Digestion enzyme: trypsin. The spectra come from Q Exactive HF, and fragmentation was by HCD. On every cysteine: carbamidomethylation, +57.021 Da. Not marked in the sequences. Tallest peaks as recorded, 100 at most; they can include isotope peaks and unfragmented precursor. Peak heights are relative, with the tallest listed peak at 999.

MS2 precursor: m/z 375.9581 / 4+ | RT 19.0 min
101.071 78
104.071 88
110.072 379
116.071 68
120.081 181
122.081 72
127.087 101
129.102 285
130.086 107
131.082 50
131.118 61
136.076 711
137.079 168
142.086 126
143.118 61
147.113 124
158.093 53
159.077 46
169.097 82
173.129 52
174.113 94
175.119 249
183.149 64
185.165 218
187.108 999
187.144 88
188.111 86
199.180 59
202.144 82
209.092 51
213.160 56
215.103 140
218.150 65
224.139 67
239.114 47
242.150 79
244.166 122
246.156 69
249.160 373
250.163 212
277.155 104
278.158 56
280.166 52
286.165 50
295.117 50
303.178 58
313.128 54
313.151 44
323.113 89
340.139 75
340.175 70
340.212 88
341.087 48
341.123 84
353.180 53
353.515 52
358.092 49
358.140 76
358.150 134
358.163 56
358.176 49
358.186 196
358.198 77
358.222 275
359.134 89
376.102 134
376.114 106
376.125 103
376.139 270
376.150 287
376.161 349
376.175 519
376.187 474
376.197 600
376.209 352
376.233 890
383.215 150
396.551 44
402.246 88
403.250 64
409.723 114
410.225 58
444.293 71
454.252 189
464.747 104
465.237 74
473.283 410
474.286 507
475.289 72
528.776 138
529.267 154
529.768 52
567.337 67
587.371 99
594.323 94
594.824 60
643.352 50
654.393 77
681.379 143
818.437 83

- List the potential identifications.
  1) DVVLQQHNIAHAR, 99%

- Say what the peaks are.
  y1 175.119
y2 246.156
y3 383.215
y4 454.252
y5 567.337
y6 681.379
y7 818.437
y7++ 409.723
y10++ 594.323
y10+++ 396.551
b2 215.103
y1-NH3 158.093
y8-NH3++ 465.237
y9-NH3++ 529.267
a2 187.108
imm(Q) 101.071
imm(H) 110.072
a2 M+1 188.111
y7++ M+1 410.225
y9-NH3++ M+1 529.768
y10++ M+1 594.824

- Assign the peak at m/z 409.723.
  m/z 409.723 represents y7++, namely the last 7 residues (HNIAHAR), charge 2+.

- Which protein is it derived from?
  Alpha/beta-gliadin clone PW1215 (P04726, Triticum aestivum), residues 157 to 169; number of other genes with the same peptide: 5.